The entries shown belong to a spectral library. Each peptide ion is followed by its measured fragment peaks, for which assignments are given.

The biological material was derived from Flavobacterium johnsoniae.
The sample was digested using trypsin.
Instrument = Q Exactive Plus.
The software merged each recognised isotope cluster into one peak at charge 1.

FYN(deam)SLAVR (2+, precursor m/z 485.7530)
(70.0658,4)
(72.0815,4) [imm V]
(74.0609,2)
(84.0813,5)
(86.0970,17) [imm L/I]
(102.0553,2)
(120.0809,100) [imm F]
(129.1022,7)
(130.0865,2)
(136.0756,56) [imm Y]
(138.0915,1)
(143.1174,2) [int. AV-28]
(147.1128,3)
(158.0920,1) [y1-17]
(169.0967,1)
(171.1127,2) [int. AV]
(175.1189,11) [y1]
(187.1434,3)
(201.1233,2) [int. SL]
(211.1443,2)
(257.1599,2) [y2-17]
(274.1868,2) [y2]
(279.0972,1) [int. YN(deam)]
(283.1438,57) [a2]
(298.1404,1) [int. N(deam)SL-18]
(311.1390,5) [b2]
(316.1495,2) [int. N(deam)SL]
(328.1975,3) [y3-17]
(345.2244,7) [y3]
(354.2219,2)
(371.2304,1) [int. SLAV]
(372.2321,3)
(387.1876,2) [int. N(deam)SLA]
(426.1634,2) [b3]
(458.3094,6) [y4]
(545.3401,32) [y5]
(559.3436,1)
(642.3541,6) [y6-18]
(659.3846,2)
(660.3667,90) [y6]
(758.4728,1)
(805.4210,2) [y7-18]
(823.4288,28) [y7]
Match probability: 0.99

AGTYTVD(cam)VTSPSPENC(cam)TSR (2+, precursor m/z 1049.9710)
(263.1338,4)
(373.1732,6) [int. TVD(cam)]
(386.9162,4)
(412.2151,5)
(458.2008,6)
(476.2192,5) [b5-18]
(523.2356,5) [y4]
(530.2624,6)
(575.2841,9) [b6-18]
(645.1297,5)
(747.3321,6) [b7-18]
(771.8974,5)
(821.4968,5)
(863.3713,17) [y7]
(1047.4497,100) [y9]
(1134.4904,65) [y10]
(1235.5339,90) [y11]
(1334.5992,17) [y12]
(1506.6495,93) [y13]
(1605.7119,11) [y14]
(1706.7675,12) [y15]
Match probability: 0.90